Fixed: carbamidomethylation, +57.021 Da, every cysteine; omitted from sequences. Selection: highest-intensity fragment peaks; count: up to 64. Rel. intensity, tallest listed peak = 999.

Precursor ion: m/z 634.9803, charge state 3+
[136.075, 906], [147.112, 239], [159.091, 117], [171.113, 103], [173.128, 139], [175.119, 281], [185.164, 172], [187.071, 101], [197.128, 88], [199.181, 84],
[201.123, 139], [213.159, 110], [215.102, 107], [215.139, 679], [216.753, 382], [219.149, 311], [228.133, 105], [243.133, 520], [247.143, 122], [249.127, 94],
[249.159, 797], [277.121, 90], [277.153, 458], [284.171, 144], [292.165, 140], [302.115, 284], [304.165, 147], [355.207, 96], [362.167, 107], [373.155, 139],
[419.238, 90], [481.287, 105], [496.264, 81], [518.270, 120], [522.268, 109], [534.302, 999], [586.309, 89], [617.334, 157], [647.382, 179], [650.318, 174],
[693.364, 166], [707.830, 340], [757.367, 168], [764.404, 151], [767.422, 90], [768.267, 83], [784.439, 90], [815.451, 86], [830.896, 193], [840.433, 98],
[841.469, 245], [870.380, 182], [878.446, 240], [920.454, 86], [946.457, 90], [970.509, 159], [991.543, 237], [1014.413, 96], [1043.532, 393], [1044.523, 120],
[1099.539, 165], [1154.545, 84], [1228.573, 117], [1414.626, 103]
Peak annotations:
y1	175.12
y4	534.30
y5	647.38
y6	784.44
y7	841.47
y8	970.51
y9	1099.54
y10	1228.57
y11^2	650.32
y12^2	707.83
y13^2	757.37
y14^2	830.90
b2	243.13
y3-H2O	419.24
y6-NH3	767.42
a2	215.14
internal N[Deamidated]A	187.07
internal PV	197.13
internal VN[Deamidated]	215.10
internal FV-CO	219.15
internal FV	247.14
internal FVN[Deamidated]	362.17
immonium Y	136.08
Proposed peptides:
* LEFVN[Deamidated]AEEEGHIPVYR (prob. 99%)
Mods: deamidation on N5
Bonds covered: 12 of 15
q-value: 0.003
Observed mass: 1901.919 Da

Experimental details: Protease: trypsin. How were the spectra acquired? On Q Exactive HF-X, using HCD.